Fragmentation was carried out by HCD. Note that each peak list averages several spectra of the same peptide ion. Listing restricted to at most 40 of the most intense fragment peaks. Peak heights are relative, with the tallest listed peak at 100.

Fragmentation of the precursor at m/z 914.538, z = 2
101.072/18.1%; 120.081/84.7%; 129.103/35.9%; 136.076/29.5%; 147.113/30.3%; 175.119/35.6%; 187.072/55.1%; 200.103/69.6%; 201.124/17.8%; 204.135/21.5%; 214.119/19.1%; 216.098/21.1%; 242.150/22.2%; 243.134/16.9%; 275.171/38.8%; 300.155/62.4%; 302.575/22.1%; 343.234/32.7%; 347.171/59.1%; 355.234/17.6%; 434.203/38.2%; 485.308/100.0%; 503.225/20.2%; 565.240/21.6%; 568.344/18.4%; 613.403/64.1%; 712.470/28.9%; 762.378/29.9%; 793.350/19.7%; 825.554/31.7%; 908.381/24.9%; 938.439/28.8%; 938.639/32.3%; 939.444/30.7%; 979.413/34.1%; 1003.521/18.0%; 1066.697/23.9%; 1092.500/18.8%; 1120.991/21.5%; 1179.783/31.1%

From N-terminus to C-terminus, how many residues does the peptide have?
Peptide length = 17 residues.

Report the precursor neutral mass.
1827.061 Da; that is (m/z − 1.00728) times 2.

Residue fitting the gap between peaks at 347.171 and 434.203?
Between the peaks lies a gap of 87.032, matching serine (S), for which the residue mass is 87.032.

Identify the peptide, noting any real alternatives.
[+43.0058]-GVFSSQLQLLVKPIAGK
Conf.: secure, 99%

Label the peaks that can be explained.
485.308 = y5; 120.081 = F immonium; 200.103 = b2; 613.403 = y6; 347.171 = b3; 275.171 = y3; 434.203 = b4; 129.103 = y1-H2O; 938.639 = y9; 825.554 = y8; 1179.783 = y11; 147.113 = y1; 762.378 = b7; 712.470 = y7; 1066.697 = y10; 242.150 = QL internal; 204.135 = y2; 216.098 = SQ internal; 503.225 = b5-H2O; 101.072 = Q immonium; 1003.521 = b9; 355.234 = LQL internal

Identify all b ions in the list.
b2, b3, b4, b7 and b9.